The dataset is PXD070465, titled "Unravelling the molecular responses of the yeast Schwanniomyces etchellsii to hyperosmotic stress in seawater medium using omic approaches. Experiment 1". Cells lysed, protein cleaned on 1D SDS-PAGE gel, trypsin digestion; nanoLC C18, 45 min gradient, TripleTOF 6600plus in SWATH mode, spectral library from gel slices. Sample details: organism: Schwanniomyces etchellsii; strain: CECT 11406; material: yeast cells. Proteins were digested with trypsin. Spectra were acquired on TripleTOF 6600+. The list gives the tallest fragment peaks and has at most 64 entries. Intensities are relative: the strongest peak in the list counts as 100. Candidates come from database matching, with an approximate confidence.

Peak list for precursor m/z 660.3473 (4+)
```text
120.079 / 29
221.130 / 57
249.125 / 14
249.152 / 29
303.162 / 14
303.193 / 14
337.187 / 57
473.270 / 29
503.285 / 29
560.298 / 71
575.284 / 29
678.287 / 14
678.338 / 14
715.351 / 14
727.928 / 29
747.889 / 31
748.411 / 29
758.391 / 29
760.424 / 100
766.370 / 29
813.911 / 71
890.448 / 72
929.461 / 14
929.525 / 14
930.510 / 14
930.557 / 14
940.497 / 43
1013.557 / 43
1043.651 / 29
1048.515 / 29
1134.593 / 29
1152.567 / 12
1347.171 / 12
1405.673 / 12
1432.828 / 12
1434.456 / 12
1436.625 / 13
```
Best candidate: TFVVPLRDSNHDLMPGVTVGDIGAK
Match probability: 90%
Modified residues: none | Formula: C116H188N32O36S | Mass error: +0.6 ppm | Matched intensity: 42% | Bonds covered: 7 of 24 | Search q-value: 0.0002 | Precursor neutral mass: 2637.360 Da
Annotated peaks: y5 (503.285); y6 (560.298); y8 (760.424); y11 (1013.557); b2 (249.125); b13^2 (747.889); b16^2 (890.448); y14-NH3^2 (678.338); a2 (221.130); imm F (120.079)